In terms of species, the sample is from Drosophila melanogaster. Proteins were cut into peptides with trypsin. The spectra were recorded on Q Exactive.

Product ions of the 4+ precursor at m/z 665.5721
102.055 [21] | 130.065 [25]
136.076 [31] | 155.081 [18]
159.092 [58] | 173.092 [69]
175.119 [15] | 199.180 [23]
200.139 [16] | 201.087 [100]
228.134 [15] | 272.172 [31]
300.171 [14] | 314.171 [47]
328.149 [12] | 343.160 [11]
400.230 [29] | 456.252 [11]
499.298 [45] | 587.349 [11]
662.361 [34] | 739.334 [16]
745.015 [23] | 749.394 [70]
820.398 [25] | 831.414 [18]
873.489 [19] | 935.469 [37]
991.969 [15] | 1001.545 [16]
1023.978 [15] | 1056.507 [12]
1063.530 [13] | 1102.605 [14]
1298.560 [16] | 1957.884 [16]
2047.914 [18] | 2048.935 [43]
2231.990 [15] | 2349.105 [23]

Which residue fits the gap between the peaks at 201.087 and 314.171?
The interval measures 113.084 and matches leucine or isoleucine (L/I), residue mass 113.084.

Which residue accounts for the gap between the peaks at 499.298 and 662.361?
The separation is 163.063, consistent with tyrosine (Y) at residue mass 163.063.

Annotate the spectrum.
175.119 = y1 +R, 272.172 = y2 +P, 400.230 = y3 +Q, 499.298 = y4 +V, 662.361 = y5 +Y, 749.394 = y6 +S, 935.469 = y7 +W, 1063.530 = y9 +GA, 1023.978 = y17++, 745.015 = y18+++ +W, 820.398 = y20+++ +LL, 201.087 = b2 +AE, 314.171 = b3 +L, 1957.884 = y16-H2O, 991.969 = y17-CH4SO++, 173.092 = a2, 200.139 = int. VQ-CO, 228.134 = int. VQ, 300.171 = int. LW, 102.055 = E immonium, 136.076 = Y immonium, 159.092 = W immonium

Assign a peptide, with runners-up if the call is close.
* AELLWAQEEHKNM[+15.9949]GAWSYVQPR (prob. 99%)

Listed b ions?
b2 and b3.

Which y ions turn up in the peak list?
y1, y2, y3, y4, y5, y6, y7, y9, y17, y18 and y20.